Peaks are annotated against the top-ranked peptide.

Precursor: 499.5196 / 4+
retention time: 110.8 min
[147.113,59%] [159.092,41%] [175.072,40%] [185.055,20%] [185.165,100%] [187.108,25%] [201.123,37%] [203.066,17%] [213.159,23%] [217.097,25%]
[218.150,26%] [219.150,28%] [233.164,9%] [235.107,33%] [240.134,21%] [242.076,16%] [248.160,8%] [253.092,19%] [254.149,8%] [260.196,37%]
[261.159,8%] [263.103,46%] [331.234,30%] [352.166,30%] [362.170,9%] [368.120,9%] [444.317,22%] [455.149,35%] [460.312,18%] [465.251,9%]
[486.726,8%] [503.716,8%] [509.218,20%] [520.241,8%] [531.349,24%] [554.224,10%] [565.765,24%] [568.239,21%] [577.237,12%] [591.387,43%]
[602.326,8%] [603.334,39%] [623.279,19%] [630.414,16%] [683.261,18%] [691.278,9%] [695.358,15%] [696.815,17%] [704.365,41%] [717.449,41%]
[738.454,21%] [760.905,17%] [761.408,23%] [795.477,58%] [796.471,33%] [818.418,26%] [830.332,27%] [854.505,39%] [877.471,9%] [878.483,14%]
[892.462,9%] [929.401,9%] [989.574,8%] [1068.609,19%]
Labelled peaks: 147.113: y1, 185.165: a2, 213.159: b2, 260.196: y2, 362.170: internal VFD, 368.120: internal DHD, 455.149: internal SDHD, 460.312: y4, 531.349: y5, 603.334: y11^2+, 630.414: y6, 695.358: y13-H2O^2+, 704.365: y13^2+, 717.449: y7, 760.905: y14^2+, 761.408: y14^2+ 13C, 818.418: y15^2+, 854.505: y8, 1068.609: y10
Possible peptides:
  IVFDISDHDVHSVASLLK - 0.99
Calculated monoisotopic mass: 1994.0473 Da; Species: Mytilus edulis; Precursor neutral mass: 1994.049 Da

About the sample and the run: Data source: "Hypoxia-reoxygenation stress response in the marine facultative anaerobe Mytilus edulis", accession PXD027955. Sample from Mytilus edulis. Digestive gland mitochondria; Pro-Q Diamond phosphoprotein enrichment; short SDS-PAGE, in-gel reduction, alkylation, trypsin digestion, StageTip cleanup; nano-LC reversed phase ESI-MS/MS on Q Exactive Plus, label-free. Conditions of this sample: material: digestive gland mitochondria; extract: phosphoprotein enrichment; treatment: normoxic control. The digest was prepared with trypsin.